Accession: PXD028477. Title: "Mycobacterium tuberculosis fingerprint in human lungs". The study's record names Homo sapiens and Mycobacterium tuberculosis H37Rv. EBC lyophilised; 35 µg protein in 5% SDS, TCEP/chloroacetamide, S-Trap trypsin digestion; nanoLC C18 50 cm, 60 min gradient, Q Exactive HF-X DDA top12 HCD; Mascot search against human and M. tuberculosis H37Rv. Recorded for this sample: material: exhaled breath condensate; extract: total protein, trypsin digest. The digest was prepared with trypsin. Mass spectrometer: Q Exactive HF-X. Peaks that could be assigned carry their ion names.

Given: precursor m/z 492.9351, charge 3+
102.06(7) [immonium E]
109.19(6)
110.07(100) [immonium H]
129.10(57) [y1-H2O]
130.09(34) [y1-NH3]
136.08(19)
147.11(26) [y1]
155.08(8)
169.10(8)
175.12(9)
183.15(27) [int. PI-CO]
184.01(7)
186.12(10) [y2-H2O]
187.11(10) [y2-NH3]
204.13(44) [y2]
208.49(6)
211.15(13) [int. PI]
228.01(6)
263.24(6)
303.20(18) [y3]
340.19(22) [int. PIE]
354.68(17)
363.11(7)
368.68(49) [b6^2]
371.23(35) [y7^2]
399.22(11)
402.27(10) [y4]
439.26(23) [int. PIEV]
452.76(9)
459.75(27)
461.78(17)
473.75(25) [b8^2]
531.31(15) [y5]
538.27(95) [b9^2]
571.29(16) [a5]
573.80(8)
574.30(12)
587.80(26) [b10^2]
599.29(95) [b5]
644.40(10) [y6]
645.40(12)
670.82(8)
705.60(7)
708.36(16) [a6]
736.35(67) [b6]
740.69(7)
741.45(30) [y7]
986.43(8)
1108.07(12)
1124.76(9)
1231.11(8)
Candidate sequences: {"RQNAEHPIEVVGK": "very high, 99%"}
Precursor error: -0.7 ppm; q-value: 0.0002; From protein: Ketol-acid reductoisomerase (NADP(+)) (ilvC, P9WKJ7); Residues: 308-320; Precursor neutral mass: 1475.783 Da; Stretches of unproven order: R1-E5